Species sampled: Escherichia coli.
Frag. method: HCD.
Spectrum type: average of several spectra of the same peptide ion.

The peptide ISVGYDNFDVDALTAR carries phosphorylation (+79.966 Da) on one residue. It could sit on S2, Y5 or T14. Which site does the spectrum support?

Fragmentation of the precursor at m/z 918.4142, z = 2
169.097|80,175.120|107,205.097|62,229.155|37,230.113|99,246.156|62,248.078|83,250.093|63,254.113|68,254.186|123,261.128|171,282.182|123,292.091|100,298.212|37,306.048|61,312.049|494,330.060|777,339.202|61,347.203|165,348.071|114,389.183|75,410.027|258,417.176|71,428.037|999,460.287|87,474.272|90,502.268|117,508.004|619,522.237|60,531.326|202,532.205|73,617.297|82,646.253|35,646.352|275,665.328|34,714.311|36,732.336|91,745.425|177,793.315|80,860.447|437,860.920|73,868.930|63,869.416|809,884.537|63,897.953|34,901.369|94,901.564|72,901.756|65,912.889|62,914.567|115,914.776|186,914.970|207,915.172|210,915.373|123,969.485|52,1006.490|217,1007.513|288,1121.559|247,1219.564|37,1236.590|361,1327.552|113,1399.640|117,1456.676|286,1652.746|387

The modification is on S2: IS[+79.9663]VGYDNFDVDALTAR. Localization to S2 is in line with y12 at 1399.640 and y13 at 1456.676; localization to Y5 is not. On the basis of y8 at 860.447, y9 at 1007.513 and y11 at 1236.590, the site that fits is S2, not T14.

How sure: near certain
Matched peaks:
175.12 → y1
246.16 → y2
282.18 → b3-H3PO4
339.20 → b4-H3PO4
347.20 → y3
460.29 → y4
502.27 → b5-H3PO4
531.33 → y5
617.30 → b6-H3PO4
646.35 → y6
745.43 → y7
860.45 → y8
869.42 → precursor-H3PO4++
1007.51 → y9
1121.56 → y10
1219.56 → y11-NH3
1236.59 → y11
1399.64 → y12
1456.68 → y13